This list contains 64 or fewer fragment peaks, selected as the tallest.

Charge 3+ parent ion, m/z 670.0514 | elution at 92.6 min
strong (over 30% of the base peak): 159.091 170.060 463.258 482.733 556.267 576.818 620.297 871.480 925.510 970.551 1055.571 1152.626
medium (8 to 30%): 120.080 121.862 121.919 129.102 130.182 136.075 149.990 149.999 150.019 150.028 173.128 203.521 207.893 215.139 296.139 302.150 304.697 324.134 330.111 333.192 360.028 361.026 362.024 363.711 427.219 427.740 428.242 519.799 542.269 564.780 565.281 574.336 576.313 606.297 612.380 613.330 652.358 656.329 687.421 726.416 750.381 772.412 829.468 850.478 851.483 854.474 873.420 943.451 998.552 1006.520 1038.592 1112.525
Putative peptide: RVEDILQALVVC(+57.02)PNLLR
Chance of being right: 0.99
PTMs: carbamidomethylation on C12 | Elemental formula: C88H154N26O25S | Mass error: +1.2 ppm | Cleavages seen: 8 of 16 | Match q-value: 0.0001 | From protein: Zinc finger FYVE domain-containing protein 26 (ZFYVE26, Q68DK2) | Organism: Homo sapiens | Stretches of unproven order: R1-I5, P13-R17
Fragment annotation: y7 = 871.480; y8 = 970.551; b8 = 925.510; b8++ = 463.258; b5 = 613.330; y5 = 612.380; y6 = 772.412; b6 = 726.416; b7 = 854.474; b6++ = 363.711; b7++ M+1 = 428.242; b2-NH3++ = 120.080; b9 = 1038.592; b7++ = 427.740; b9++ = 519.799

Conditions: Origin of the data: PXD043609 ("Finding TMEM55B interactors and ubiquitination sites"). Derived from Homo sapiens. Sample details: strain: U2OS; material: cells; genotype: overexpression of TMEM55B-GFP; extract: GFP immunoprecipitation, gel bands. Protein cleavage by trypsin. The measurements used Orbitrap Fusion Lumos as the mass spectrometer and HCD for fragmentation.